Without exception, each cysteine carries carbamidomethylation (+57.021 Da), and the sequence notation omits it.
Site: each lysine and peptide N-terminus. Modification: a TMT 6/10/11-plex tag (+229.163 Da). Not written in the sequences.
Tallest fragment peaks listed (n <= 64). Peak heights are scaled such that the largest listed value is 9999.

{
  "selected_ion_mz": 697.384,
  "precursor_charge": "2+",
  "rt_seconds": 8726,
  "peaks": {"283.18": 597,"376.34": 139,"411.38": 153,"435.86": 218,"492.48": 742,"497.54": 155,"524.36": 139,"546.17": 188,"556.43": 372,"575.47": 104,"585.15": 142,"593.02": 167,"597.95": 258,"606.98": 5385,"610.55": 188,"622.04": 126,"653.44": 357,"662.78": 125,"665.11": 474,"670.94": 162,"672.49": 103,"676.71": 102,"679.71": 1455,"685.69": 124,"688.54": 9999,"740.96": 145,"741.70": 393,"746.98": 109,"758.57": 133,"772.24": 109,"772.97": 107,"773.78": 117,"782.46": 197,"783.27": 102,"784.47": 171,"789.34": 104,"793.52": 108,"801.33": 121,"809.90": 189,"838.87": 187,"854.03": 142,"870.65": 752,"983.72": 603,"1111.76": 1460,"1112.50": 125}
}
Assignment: GPILMELQTY
Confidence: 99%
Formula: C61[13C]4H105N12[15N]O18S; Monoisotopic mass: 1392.7526 Da; Explained intensity: 52%; From protein: Pyruvate dehydrogenase E1 component subunit alpha, somatic form, mitochondrial (Pdha1, P35486); Taxon: Mus musculus; Neutral mass: 1392.753 Da; Specificity: one end was not made by the enzyme
Peak identities: 283.18: y2; 653.44: y5; 688.54: precursor-18^2; 741.70: b5; 870.65: b6; 983.72: b7; 1111.76: b8

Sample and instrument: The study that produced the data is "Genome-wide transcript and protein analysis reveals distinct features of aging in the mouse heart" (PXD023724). Species: Mus musculus. Recorded for this sample: strain: Diversity Outbred; material: heart; mixed in run: 10 mice of ages 6, 12 and 18 months, both sexes. Digested with trypsin. Instrument = Orbitrap Fusion; fragmentation = CID. Fragment m/z values are accurate only to about 0.5.